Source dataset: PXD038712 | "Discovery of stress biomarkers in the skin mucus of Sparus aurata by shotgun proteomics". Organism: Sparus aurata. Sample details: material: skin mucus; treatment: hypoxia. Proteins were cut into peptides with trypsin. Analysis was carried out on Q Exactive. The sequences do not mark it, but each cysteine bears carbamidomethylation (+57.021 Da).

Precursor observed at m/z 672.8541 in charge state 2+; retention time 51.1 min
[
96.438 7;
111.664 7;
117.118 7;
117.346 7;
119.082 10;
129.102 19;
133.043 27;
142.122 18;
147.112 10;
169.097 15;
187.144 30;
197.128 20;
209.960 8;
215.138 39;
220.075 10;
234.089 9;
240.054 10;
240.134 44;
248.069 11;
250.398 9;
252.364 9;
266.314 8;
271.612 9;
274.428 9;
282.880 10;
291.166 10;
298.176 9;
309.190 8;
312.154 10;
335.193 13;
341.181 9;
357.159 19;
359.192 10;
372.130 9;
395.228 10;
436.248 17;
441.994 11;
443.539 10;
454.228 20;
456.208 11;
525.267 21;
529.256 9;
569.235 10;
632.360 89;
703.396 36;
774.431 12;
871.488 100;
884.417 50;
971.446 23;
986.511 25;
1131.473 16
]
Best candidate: GSLTDPAAPSLTSK
Confidence: almost certain
Other candidates: none
Modifications: none
Theoretical neutral mass: 1343.6933 Da
Bond coverage: 7 of 13
Taxon: Sparus aurata
Order not fixed by the main ion series: G1-T4, P9-L11, T12-S13
Matched peaks: 871.49: y_9+; 632.36: y_6+; 240.13: b_3-H2O+; 703.40: y_7+; 986.51: y_10+; 129.10: y_1-H2O+; 436.25: y_9++; 169.10: int PA; 335.19: y_3+; 774.43: y_8+; 456.21: b_5-H2O+; 147.11: y_1+; 359.19: b_4+; 298.18: int PSL; 341.18: b_4-H2O+
Further peaks fit a co-eluting peptide: LTCSPDFAYGSK, charge 2, m/z 673.31; its peaks: 215.14: b_2+; 291.17: y_3+; 454.23: y_4+; 525.27: y_5+; 884.42: y_8+; 971.45: y_9+; 1131.47: y_10+